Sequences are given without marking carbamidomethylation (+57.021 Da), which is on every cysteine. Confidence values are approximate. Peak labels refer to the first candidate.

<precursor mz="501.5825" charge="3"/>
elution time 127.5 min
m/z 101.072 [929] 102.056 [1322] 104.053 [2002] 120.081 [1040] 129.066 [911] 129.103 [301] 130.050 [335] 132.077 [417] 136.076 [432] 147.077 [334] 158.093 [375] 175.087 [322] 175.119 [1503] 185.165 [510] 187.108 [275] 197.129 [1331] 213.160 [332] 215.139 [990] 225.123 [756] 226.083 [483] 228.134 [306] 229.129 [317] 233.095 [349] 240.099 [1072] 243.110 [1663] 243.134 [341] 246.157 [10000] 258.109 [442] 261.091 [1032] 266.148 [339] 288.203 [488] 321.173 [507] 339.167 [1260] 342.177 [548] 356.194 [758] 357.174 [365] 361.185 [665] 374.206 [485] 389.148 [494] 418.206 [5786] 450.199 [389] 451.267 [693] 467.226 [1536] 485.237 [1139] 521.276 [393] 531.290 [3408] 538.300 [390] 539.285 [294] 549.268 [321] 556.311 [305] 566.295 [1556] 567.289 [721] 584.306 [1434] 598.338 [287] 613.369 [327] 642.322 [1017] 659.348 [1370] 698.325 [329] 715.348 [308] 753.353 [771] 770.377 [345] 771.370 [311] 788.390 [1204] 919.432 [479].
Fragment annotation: 175.119 (y1), 246.157 (y2), 361.185 (y3), 418.206 (y4), 531.290 (y5), 266.148 (y5²⁺), 659.348 (y6), 788.390 (y7), 919.432 (y8), 243.134 (b2), 357.174 (b3), 485.237 (b4), 584.306 (b5), 715.348 (b6), 158.093 (y1-NH3), 229.129 (y2-NH3), 642.322 (y6-NH3), 321.173 (y6-H2O²⁺), 770.377 (y7-H2O), 771.370 (y7-NH3), 225.123 (b2-H2O), 339.167 (b3-H2O), 467.226 (b4-H2O), 566.295 (b5-H2O), 698.325 (b6-NH3), 102.056 (a1), 215.139 (a2), 556.311 (a5), 228.134 (internal LN), 233.095 (internal ME-CO), 240.099 (internal EQ-H2O), 243.110 (internal NQ), 258.109 (internal EQ), 261.091 (internal ME), 342.177 (internal NQV), 356.194 (internal LNQ), 389.148 (internal MEQ), 101.072 (immonium Q), 104.053 (immonium M)
Top hit: ELNQVMEQLGDAR (confident, 99%)
Molecular formula: C61H103N19O23S
Calculated mass: 1501.7195 Da
Mass error: +4.1 ppm
Share of listed intensity explained: 80%
Bond coverage: 11 of 12
Protein match: Structural maintenance of chromosomes protein 1A (SMC1A, Q14683)
Taxon: Homo sapiens
Measured neutral mass: 1501.726 Da

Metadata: The material is from Homo sapiens. Digest: trypsin. Fragmentation used: HCD.